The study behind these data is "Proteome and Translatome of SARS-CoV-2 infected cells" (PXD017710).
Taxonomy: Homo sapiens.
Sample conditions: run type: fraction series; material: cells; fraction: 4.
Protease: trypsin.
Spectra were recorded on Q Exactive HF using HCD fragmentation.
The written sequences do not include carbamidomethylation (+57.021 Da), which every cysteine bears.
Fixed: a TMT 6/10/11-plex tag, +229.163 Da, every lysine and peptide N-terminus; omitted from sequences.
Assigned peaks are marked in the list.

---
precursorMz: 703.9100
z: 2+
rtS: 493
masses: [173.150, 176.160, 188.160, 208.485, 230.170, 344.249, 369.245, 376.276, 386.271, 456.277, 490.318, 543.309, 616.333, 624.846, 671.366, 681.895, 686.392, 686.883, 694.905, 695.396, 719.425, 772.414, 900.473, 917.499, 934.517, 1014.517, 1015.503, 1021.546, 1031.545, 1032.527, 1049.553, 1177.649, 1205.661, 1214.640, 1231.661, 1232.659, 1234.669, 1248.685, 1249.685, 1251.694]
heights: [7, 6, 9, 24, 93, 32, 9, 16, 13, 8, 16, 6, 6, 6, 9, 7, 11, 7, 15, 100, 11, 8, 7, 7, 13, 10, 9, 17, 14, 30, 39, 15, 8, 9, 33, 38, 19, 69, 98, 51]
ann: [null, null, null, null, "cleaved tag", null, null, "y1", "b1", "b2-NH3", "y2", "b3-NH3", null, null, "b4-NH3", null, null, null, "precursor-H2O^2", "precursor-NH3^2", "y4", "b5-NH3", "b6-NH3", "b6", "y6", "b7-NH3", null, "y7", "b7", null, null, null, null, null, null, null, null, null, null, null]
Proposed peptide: RSSQTQNK
Match confidence: 0.99
Modified residues: only the fixed ones | Precursor mass error: +0.8 ppm | Intensity explained: 40% | Backbone bonds with an ion: 5 of 7